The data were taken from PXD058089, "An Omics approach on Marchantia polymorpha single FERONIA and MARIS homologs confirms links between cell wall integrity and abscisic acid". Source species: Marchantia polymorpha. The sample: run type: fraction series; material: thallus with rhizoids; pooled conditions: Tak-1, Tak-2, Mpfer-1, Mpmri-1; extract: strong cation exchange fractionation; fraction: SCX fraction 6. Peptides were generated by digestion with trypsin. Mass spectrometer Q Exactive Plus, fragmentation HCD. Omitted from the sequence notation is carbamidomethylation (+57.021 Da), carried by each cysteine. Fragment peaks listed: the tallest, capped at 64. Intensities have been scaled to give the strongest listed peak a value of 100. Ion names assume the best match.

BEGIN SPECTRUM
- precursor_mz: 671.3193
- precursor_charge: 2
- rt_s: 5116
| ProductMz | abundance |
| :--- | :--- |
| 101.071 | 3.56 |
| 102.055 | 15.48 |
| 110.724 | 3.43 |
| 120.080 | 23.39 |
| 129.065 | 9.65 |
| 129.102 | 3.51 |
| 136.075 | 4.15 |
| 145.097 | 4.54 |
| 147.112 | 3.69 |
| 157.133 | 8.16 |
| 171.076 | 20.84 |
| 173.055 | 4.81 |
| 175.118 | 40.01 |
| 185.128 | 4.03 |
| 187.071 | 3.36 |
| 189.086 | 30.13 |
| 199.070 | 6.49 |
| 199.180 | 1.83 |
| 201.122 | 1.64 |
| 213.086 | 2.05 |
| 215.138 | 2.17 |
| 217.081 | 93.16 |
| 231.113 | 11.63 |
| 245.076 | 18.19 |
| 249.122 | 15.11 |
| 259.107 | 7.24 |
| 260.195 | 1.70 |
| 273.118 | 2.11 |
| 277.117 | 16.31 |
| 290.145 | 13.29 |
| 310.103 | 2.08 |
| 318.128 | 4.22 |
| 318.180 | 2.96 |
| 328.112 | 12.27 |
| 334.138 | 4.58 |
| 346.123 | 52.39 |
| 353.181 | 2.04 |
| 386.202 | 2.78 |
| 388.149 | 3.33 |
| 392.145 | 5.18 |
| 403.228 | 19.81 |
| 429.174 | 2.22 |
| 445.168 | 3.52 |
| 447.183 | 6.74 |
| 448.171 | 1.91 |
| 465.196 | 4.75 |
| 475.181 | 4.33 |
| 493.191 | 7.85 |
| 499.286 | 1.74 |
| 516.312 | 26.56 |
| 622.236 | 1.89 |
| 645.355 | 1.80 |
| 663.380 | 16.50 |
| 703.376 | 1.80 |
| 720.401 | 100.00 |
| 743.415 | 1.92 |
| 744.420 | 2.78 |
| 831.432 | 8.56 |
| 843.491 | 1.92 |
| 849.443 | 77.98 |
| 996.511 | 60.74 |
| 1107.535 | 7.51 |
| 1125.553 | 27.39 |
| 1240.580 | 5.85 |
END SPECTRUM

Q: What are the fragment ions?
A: y1 +R at 175.118; y2 +D at 290.145; y3 +L at 403.228; y4 +L at 516.312; y5 +F at 663.380; y6 +G at 720.401; y7 +E at 849.443; y8 +F at 996.511; y9 +E at 1125.553; y10 +D at 1240.580; b2 +TD at 217.081; b3 +E at 346.123; b4 +F at 493.191; b5 +E at 622.236; y2-NH3 at 273.118; y3-NH3 at 386.202; y4-NH3 at 499.286; y6-NH3 at 703.376; y7-H2O at 831.432; y9-H2O at 1107.535; b2-H2O at 199.070; b3-H2O at 328.112; b4-H2O at 475.181; a2 at 189.086; a3 at 318.128; a4 at 465.196; internal EG at 187.071; internal DE at 245.076; internal EF-CO at 249.122; internal EF-H2O at 259.107; internal EF at 277.117; internal GFL at 318.180; internal FEG at 334.138; internal DEF at 392.145; imm E at 102.055; imm F at 120.080

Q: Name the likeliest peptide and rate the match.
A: TDEFEGFLLDR
Match confidence: firm, 99%

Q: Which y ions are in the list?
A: y1, y2, y3, y4, y5, y6, y7, y8, y9 and y10.

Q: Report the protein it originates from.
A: TLDc domain-containing protein (AXG93_3016s1080, A0A176WER2), residues 402 to 412; the same sequence is also encoded elsewhere (other genes: 1).

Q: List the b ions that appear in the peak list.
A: b2, b3, b4 and b5.